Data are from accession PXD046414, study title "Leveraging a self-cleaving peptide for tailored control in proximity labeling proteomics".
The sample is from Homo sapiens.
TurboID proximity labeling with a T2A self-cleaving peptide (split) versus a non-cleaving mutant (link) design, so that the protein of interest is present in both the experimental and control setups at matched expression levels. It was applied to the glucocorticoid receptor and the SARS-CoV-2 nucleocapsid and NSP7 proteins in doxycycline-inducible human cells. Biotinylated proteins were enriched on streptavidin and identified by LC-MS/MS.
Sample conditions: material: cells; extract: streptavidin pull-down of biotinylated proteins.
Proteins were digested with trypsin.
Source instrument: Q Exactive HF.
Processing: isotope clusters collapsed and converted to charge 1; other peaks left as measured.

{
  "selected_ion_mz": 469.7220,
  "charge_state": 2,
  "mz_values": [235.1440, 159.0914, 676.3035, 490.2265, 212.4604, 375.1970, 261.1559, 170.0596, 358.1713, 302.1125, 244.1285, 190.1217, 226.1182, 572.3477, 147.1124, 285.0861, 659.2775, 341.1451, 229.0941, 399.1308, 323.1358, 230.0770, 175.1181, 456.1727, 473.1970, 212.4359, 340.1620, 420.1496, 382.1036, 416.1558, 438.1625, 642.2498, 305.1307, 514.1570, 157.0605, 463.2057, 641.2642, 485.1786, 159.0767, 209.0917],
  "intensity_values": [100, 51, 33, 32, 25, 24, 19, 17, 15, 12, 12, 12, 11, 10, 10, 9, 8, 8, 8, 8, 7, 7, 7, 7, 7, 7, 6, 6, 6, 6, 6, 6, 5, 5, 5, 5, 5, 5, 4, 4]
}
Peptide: YVWDNNK (confidence 99%)
Molecular formula: C43H59N11O13
Monoisotopic mass: 937.4294 Da
Precursor mass error: +0.1 ppm
Matched intensity: 64%
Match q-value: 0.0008
From protein: Acetyl-CoA carboxylase 1 (ACACA, Q13085)
Position in protein: 2262-2268
Neutral mass: 937.429 Da
Peptide ends: one end was not made by the enzyme
Annotated peaks:
* 147.1124 = y1
* 159.0914 = Imm-W
* 229.0941 = NN internal
* 230.0770 = DN internal
* 235.1440 = a2
* 244.1285 = y2-NH3
* 261.1559 = y2
* 302.1125 = WD internal
* 358.1713 = y3-NH3
* 375.1970 = y3
* 416.1558 = WDN internal
* 473.1970 = y4-NH3
* 490.2265 = y4
* 659.2775 = y5-NH3
* 676.3035 = y5